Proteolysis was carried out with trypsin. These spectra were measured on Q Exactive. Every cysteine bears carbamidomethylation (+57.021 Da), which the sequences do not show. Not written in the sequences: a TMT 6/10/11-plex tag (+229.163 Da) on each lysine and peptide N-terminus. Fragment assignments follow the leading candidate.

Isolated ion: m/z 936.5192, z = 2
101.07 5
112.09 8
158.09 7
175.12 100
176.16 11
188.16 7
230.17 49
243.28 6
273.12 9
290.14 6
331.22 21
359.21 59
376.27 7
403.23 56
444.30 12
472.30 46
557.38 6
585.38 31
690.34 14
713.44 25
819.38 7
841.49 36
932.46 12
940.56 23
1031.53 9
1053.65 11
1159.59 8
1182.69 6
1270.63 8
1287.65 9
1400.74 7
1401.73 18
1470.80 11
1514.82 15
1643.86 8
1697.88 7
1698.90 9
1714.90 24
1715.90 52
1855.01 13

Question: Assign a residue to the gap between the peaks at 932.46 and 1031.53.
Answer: Measured gap 99.07 versus residue mass 99.07: a match to valine (V).

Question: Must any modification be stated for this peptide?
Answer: No, none to report.

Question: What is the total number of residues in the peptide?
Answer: The peptide has 14 residues.

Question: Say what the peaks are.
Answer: Imm-Q = 101.07, Imm-R-NH3 = 112.09, y1-NH3+ = 158.09, y1+ = 175.12, intact tag = 230.17, y2-NH3+ = 273.12, y2+ = 290.14, a1+ = 331.22, b1+ = 359.21, y3+ = 403.23, a2+ = 444.30, b2+ = 472.30, a3+ = 557.38, b3+ = 585.38, y6+ = 690.34, b4+ = 713.44, y7+ = 819.38, b5+ = 841.49, y8+ = 932.46, b6+ = 940.56, y9+ = 1031.53, b7+ = 1053.65, y10+ = 1159.59, b8+ = 1182.69, y11-NH3+ = 1270.63, y11+ = 1287.65, y12+ = 1400.74

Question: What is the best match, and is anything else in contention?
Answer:
1. ELLQQVIETADIDR 0.99